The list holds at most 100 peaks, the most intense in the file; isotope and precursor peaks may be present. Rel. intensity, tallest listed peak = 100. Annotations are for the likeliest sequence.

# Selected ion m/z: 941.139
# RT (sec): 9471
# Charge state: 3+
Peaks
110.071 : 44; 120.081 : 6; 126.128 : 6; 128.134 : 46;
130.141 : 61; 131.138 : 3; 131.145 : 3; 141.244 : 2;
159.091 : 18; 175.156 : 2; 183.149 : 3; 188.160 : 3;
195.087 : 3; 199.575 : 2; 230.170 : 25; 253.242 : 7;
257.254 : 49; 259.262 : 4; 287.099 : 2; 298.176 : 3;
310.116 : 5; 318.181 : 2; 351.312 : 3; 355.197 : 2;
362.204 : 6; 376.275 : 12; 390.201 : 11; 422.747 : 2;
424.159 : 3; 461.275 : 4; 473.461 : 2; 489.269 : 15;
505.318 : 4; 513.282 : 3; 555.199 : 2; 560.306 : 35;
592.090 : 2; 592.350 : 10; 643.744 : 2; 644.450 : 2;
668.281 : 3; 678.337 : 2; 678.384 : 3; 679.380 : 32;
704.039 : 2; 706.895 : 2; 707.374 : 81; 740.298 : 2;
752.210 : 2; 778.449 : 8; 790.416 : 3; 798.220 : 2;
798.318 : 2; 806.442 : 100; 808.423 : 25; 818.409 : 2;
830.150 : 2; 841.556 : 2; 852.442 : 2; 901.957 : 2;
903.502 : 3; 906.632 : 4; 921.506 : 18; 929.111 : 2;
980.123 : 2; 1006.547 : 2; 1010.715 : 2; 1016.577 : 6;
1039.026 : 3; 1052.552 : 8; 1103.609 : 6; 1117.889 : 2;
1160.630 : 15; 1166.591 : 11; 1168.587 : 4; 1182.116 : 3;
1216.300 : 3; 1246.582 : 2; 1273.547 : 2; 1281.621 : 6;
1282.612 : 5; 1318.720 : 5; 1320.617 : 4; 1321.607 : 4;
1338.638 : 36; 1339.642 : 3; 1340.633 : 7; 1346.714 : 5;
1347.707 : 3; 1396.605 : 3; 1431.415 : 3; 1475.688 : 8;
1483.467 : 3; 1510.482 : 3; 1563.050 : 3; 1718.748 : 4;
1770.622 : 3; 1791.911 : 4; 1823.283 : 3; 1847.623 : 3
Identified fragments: 806.442 [b5+] | 707.374 [b4+] | 130.141 [reporter] | 128.134 [reporter] | 110.071 [imm(H)] | 1338.638 [y10+] | 560.306 [b3+] | 679.380 [y4+] | 808.423 [y5+] | 230.170 [whole tag] | 159.091 [imm(W)] | 921.506 [y6+] | 489.269 [b2+] | 1160.630 [b9+] | 376.275 [y1+] | 390.201 [b1+] | 1166.591 [y8+] | 592.350 [y3+] | 1052.552 [y7+] | 1475.688 [y11+] | 778.449 [a5+] | 1281.621 [y9+] | 1016.577 [b7+] | 362.204 [a1+] | 120.081 [imm(F)] | 126.128 [reporter] | 1103.609 [b8+] | 1318.720 [a10+] | 310.116 [int. HGD] | 1346.714 [b10+] | 1321.607 [y10-NH3+] | 505.318 [y2+] | 461.275 [a2+] | 1320.617 [y10-H2O+] | 298.176 [int. PIS] | 790.416 [y5-H2O+] | 1347.707 [b10+ M+1] | 131.138 [reporter] | 424.159 [int. HGDN] | 1339.642 [y10+ M+1] | 195.087 [int. HG] | 903.502 [b6+] | 131.145 [reporter] | 678.337 [int. PISGWH] | 318.181 [int. VAF] | 355.197 [int. PISG] | 287.099 [int. GDN]
First choice: (+229.16)-C(+57.02)VAFVPISGWHGDNMIESSEK(+229.16)
Assignment confidence: firm, 99%
Competing matches: none found
Elemental formula: C119[13C]8H195N29[15N]2O37S2; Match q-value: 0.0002; Protein match: Elongation factor 1-alpha (EF1-alpha, Q6BD10); Protein positions: 187-207

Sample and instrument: The sample originates from Mytilus galloprovincialis. Gill proteins extracted in urea/thiourea/CHAPS, pooled (4 gills), acetone-precipitated, reduced, alkylated, trypsin-digested, TMT6plex-labelled, high-pH reversed-phase fractionated (8 fractions); nanoLC-MS/MS on an LTQ Orbitrap Elite. The sample: run type: fraction series; material: gills; mixed conditions: control, solvent control (acetone) and TDCPP 10 µg/L at 7 and 28 days; extract: high pH reversed-phase peptide fraction; fraction: fraction 7. Digest: trypsin. MS instrument: LTQ Orbitrap Elite.